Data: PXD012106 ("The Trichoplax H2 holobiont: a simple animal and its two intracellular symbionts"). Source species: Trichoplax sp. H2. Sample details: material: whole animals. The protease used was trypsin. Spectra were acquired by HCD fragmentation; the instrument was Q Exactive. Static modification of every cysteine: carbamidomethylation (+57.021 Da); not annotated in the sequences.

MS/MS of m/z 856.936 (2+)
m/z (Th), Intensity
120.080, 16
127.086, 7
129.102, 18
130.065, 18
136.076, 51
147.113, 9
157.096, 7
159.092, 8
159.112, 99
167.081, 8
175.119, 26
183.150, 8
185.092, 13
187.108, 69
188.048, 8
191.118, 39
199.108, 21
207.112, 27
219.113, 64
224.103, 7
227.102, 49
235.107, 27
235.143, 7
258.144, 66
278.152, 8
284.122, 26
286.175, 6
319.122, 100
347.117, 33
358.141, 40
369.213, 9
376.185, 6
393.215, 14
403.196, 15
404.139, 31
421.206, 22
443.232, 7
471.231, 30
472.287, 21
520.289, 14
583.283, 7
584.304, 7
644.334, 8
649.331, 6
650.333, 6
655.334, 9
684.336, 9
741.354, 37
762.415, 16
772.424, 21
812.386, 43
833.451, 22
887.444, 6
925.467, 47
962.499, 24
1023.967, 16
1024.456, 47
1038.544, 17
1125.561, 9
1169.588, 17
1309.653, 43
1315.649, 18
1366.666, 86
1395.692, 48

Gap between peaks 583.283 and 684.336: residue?
Delta = 101.053; match: threonine (T) (residue mass 101.048).

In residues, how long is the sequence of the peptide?
Peptide length = 16 residues.

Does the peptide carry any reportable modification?
No.

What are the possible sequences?
AFVPEMIIAGTSAYSR - high

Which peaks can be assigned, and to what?
120.08	imm. F
136.08	imm. Y
175.12	y1
191.12	a2
219.11	b2
358.14	PEM internal
583.28	y5
684.34	y6
741.35	y7
812.39	y8
925.47	y9
1038.54	y10
1169.59	y11
1395.69	y13
Likely interfering peptide: CWGPSYEAIEMTLR [z=2] - b2 347.12, b3 404.14, y4 520.29, y5 649.33, y6 762.42, y7 833.45, y8 962.50, y9 1125.56, y12 1366.67